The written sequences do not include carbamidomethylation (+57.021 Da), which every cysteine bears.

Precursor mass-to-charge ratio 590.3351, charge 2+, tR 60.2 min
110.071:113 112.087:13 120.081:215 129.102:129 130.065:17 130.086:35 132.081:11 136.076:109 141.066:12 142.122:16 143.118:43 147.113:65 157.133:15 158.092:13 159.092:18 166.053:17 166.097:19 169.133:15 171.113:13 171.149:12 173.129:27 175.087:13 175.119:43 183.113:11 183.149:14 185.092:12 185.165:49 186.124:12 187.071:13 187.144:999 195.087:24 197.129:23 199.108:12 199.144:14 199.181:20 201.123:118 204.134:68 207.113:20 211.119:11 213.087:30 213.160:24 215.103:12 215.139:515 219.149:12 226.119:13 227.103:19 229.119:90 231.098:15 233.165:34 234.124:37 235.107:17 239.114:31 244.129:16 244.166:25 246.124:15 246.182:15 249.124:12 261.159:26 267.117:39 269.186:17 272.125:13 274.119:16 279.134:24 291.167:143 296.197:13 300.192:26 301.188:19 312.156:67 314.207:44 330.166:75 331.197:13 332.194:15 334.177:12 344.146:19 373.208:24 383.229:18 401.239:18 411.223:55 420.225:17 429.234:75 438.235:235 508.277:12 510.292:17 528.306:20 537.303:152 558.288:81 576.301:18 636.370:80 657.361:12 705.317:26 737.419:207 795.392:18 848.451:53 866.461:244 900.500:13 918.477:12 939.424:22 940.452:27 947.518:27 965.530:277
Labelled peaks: 147.113 y1 +K | 204.134 y2 +G | 291.167 y3 +S | 438.235 y4 +F | 537.303 y5 +V | 636.370 y6 +V | 737.419 y7 +T | 866.461 y8 +E | 965.530 y9 +V | 215.139 b2 +TL | 314.207 b3 +V | 129.102 y1-H2O | 130.086 y1-NH3 | 186.124 y2-H2O | 420.225 y4-H2O | 848.451 y8-H2O | 947.518 y9-H2O | 197.129 b2-H2O | 296.197 b3-H2O | 187.144 a2 | 171.149 int(VV-CO) | 173.129 int(TV-CO) | 183.113 int(TV-H2O) | 185.165 int(LV-CO) | 199.144 int(VV) | 201.123 int(TV) | 207.113 int(FS-CO) | 213.087 int(ET-H2O) | 213.160 int(LV) | 229.119 int(VE) | 231.098 int(ET) | 235.107 int(FS) | 300.192 int(TVV) | 312.156 int(VET-H2O) | 330.166 int(VET) | 334.177 int(VFS) | 429.234 int(VETV) | 120.081 imm F
Candidate: TLVETVVFSGK
Posterior probability: 99%
Theoretical neutral mass: 1178.6547 Da; Precursor mass error: +0.8 ppm; Explained intensity: 75%; Neutral mass: 1178.656 Da

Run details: Proteolysis was carried out with trypsin. Instrument: Orbitrap Exploris 480; fragmentation: HCD.